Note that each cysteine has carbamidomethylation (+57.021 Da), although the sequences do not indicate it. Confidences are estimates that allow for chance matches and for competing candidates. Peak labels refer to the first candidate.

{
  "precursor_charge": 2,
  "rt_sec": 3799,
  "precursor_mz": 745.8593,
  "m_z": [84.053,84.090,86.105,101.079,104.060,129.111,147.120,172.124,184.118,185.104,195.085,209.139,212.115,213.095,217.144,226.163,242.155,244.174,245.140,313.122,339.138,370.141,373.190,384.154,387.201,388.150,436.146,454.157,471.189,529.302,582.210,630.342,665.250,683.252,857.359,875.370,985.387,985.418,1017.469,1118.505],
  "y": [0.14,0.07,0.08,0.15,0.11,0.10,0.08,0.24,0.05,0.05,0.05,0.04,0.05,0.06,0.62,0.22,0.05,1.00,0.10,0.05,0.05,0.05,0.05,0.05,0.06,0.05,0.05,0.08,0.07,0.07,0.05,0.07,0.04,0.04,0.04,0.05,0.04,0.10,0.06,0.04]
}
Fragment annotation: y5 at 529.302; y6 +T at 630.342; y10 at 1017.469; b3 +MLQ at 373.190
Proposed sequence: MLQTGDNTTGLDPK (confidence 90%)
Modifications: none; Calculated monoisotopic mass: 1489.7083 Da; Precursor error: -2.8 ppm; Intensity explained: 5%; Precursor neutral mass: 1489.704 Da

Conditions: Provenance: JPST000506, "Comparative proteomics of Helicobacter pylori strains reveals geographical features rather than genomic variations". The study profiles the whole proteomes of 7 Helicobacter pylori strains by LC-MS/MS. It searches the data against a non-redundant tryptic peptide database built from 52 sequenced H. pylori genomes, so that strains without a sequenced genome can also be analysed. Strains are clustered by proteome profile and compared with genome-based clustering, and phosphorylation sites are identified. Sample details: organism: Helicobacter pylori. Cleaved with trypsin.